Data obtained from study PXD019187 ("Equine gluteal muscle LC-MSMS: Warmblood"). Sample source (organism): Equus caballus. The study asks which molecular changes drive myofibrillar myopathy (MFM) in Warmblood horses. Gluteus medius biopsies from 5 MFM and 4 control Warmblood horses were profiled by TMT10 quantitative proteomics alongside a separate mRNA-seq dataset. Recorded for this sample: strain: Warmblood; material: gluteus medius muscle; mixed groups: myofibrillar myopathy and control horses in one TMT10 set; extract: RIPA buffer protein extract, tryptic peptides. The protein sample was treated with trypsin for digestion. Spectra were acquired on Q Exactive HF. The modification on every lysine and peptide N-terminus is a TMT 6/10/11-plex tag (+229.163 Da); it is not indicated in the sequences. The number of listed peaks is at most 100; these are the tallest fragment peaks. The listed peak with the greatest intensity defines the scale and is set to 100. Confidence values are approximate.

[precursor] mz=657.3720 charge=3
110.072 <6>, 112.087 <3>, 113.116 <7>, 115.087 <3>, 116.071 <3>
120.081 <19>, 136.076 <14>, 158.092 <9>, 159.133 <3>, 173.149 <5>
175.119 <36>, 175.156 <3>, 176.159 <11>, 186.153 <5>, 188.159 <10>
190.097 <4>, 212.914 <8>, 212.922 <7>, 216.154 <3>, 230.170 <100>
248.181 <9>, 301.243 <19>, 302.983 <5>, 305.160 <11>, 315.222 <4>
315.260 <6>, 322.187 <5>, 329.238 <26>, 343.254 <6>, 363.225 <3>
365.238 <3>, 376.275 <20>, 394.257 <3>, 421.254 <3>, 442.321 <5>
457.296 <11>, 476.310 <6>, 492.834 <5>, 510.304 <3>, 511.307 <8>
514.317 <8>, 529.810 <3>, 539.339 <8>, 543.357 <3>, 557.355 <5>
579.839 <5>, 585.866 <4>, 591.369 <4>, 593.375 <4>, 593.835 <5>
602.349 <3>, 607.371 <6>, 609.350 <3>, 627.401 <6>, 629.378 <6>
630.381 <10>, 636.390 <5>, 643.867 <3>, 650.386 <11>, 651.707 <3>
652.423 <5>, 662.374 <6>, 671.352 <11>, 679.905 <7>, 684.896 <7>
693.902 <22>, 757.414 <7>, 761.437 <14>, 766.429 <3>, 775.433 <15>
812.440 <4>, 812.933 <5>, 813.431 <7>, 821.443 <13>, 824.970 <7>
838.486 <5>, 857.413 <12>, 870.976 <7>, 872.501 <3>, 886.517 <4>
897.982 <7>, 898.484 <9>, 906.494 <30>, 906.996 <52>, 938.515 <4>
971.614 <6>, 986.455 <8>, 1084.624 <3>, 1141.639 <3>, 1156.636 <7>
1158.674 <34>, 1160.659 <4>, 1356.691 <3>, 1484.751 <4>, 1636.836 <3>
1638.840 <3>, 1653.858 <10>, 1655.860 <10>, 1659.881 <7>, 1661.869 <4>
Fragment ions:
ion	m/z
immonium R-NH3	112.09
immonium F	120.08
immonium Y	136.08
y1-NH3	158.09
y1	175.12
tag ion	230.17
a1	301.24
y2-NH3	305.16
y2	322.19
b1	329.24
y3	421.25
b2	457.30
b5++	492.83
b3	514.32
b6++	557.36
b7++	585.87
b4	627.40
b8++	650.39
y5	671.35
b9-H2O++	684.90
b9++	693.90
y11++	757.41
b10-H2O++	766.43
b10++	775.43
y12-H2O++	812.44
y12-NH3++	812.93
y12-NH3++ M+1	813.43
y12++	821.44
b11++	824.97
y7	857.41
y8	986.46
Plausible peptides:
  VQGLKEGESYVFR	99%
PTMs: only the fixed ones
Precursor mass error: -4.9 ppm
Share of listed intensity explained: 46%
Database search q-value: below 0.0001
Protein's organism: Equus caballus
Order taken from the database: none